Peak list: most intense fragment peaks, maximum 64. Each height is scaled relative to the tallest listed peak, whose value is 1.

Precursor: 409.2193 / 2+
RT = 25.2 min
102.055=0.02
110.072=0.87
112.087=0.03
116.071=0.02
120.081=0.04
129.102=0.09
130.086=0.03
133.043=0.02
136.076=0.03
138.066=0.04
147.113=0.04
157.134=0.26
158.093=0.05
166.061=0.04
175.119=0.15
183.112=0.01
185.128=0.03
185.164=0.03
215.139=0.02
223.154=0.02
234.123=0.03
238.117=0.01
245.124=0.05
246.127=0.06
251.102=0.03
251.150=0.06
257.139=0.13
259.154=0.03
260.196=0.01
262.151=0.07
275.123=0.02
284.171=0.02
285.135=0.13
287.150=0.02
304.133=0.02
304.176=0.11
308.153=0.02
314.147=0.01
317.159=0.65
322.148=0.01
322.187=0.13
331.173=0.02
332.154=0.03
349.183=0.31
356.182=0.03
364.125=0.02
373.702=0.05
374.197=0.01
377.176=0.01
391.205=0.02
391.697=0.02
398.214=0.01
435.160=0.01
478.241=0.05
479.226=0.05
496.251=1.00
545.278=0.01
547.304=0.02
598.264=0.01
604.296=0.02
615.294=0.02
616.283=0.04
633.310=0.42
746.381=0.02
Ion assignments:
immonium H	110.072
immonium R-NH3	112.087
immonium F	120.081
a2+	157.134
y1-NH3+	158.093
y1+	175.119
b2+	185.128
internal LH-CO	223.154
y2-NH3+	245.124
internal LH	251.150
internal HF-CO	257.139
y2+	262.151
internal HF	285.135
b3-H2O+	304.176
y5-H2O++	308.153
y5++	317.159
b3+	322.187
y3-H2O+	331.173
y3-NH3+	332.154
y3+	349.183
y6++	373.702
y4-H2O+	478.241
y4-NH3+	479.226
y4+	496.251
y5-H2O+	615.294
y5-NH3+	616.283
y5+	633.310
Rank 1: ALHFSSR
Est. probability: 99%
Modified residues: none; Elemental formula: C36H56N12O10; Calculated mass: 816.4242 Da; Precursor mass error: -0.2 ppm; Cleavages seen: 6 of 6; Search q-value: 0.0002; Protein match: Tetratricopeptide repeat protein 17 (TTC17, Q96AE7); Taxon: Homo sapiens; Stretches of unproven order: none

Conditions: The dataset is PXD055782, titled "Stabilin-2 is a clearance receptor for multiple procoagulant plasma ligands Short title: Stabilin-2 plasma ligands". The sample is from Homo sapiens. The sample: material: cultured cells incubated with human plasma; treatment: human plasma and biotin (TurboID proximity labeling); extract: streptavidin pull-down of biotinylated proteins. Proteolysis was carried out with trypsin. These are HCD spectra acquired on Q Exactive.